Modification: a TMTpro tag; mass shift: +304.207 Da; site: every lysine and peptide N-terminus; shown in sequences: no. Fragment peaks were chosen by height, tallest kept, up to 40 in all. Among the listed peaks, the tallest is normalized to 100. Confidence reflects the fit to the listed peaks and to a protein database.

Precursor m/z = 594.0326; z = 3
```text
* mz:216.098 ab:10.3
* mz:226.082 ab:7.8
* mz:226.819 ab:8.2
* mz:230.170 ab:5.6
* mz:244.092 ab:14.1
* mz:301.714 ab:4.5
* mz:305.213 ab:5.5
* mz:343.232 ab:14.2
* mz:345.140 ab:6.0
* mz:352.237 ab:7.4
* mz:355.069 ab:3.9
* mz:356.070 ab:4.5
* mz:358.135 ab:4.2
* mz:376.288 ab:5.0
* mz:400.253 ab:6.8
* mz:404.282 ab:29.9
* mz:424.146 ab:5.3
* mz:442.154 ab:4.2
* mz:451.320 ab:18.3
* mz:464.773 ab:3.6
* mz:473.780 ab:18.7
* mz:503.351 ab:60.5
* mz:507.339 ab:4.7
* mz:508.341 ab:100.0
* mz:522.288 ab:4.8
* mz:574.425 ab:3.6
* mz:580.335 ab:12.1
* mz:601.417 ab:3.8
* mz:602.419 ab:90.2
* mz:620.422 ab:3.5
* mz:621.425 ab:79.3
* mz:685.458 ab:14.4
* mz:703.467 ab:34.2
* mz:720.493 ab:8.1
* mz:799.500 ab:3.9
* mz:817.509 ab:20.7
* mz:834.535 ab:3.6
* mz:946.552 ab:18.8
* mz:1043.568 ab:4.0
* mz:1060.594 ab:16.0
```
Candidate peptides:
#1 VVVTNENVLGK | 0.99
PTMs: only the fixed ones | Chemical formula: C67[13C]14H140N16[15N]4O23 | Precursor error: +0.5 ppm | Matched intensity: 87% | Bonds covered: 10 of 10 | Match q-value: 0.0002 | Observed mass: 1779.076 Da
Fragment annotation: 508.341 y2, 602.419 b3, 621.425 y3, 503.351 b2, 703.467 b4, 404.282 b1, 817.509 b5, 946.552 b6, 473.780 y6-NH3++, 451.320 y1, 1060.594 b7, 685.458 b4-H2O, 244.092 NE internal, 216.098 TN internal, 720.493 y4, 226.082 NE-H2O internal, 352.237 y4-NH3++, 345.140 TNE internal, 305.213 cleaved tag, 376.288 a1, 358.135 NEN internal, 1043.568 b7-NH3, 799.500 b5-H2O, 834.535 y5, 574.425 a3

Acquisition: The enzyme used for digestion was trypsin. Tandem mass spectra were obtained on Orbitrap Fusion Lumos.